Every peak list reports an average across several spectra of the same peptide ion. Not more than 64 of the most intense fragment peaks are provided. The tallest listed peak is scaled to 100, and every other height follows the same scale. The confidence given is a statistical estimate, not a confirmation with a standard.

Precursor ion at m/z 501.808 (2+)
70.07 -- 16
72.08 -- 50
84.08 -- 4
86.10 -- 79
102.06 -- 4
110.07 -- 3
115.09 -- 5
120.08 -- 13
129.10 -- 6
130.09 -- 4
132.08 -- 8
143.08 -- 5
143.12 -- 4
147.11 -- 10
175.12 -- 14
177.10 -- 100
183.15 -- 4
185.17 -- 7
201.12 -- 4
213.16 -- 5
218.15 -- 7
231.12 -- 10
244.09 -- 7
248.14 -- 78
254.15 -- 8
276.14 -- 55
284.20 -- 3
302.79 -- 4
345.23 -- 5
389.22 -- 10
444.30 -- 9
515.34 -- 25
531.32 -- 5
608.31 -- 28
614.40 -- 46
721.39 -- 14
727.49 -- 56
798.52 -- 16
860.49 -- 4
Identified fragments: immonium V = 72.08 | immonium L/I = 86.10 | immonium F = 120.08 | y1 = 175.12 | a1 = 177.10 | internal-IV-CO = 185.17 | internal-IV = 213.16 | a2 = 248.14 | b2 = 276.14 | internal-AIV = 284.20 | y3 = 345.23 | b3 = 389.22 | y4 = 444.30 | y5 = 515.34 | y6 = 614.40 | y7 = 727.49 | y8 = 798.52
Interpretation: [Carbamidomethyl]-FAIVAVGLR
Certainty: almost certain
Molecular formula: C47H79N13O11; Intensity explained: 78%; Bonds covered: 7 of 8; Source protein: UDP-N-acetylenolpyruvoylglucosamine reductase (murB, P08373); Position in protein: 171-179; Order not shown by the fragments: G7-L8

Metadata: Sample: Escherichia coli. These are HCD spectra.